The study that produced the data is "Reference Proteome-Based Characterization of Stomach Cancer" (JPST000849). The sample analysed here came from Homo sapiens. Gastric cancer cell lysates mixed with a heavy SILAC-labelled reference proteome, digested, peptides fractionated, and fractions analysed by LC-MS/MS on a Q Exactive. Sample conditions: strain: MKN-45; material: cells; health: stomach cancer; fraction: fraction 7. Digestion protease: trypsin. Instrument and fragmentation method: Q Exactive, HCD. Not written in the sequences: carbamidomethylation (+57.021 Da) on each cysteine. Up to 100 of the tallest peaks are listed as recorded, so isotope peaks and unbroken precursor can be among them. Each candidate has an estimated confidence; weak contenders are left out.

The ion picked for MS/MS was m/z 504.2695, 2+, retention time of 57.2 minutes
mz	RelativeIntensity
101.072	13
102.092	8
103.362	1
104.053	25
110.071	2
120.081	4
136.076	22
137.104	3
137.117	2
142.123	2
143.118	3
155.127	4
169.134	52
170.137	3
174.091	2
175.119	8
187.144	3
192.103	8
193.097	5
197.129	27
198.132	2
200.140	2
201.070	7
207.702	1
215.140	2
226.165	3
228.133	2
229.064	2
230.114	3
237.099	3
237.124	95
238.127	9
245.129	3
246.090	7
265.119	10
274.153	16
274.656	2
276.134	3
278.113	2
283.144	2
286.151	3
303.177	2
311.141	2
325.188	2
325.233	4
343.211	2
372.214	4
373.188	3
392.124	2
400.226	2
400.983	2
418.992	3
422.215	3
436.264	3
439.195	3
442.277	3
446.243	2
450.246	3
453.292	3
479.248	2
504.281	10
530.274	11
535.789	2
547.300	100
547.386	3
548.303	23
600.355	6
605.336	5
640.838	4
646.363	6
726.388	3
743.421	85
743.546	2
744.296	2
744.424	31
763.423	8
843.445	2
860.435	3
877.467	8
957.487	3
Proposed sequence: TYPVPFQR, secure, 99%
Mods: none | Chemical formula: C48H70N12O12 | Precursor error: +0.8 ppm | Share of listed intensity explained: 73% | Backbone bonds with an ion: 6 of 7 | Protein match: UDP-glucuronosyltransferase 1A1 (UGT1A1, P22309) | Protein positions: 78-85 | Neutral mass: 1006.524 Da
Assigned peaks: [(547.300, "y4"), (237.124, "a2"), (743.421, "y6"), (169.134, "int PV-CO"), (744.424, "y6 iso1"), (197.129, "int PV"), (548.303, "y4 iso1"), (136.076, "immonium Y"), (274.153, "y4(2+)"), (101.072, "immonium Q"), (530.274, "y4-NH3"), (265.119, "b2"), (238.127, "a2 iso1"), (175.119, "y1"), (646.363, "y5"), (120.081, "immonium F"), (372.214, "y6(2+)"), (245.129, "int PF"), (276.134, "int FQ"), (170.137, "int PV-CO iso1"), (450.246, "y3"), (286.151, "y2-NH3"), (726.388, "y6-NH3"), (373.188, "int PFQ"), (198.132, "int PV iso1"), (274.656, "y4(2+) iso1"), (303.177, "y2")]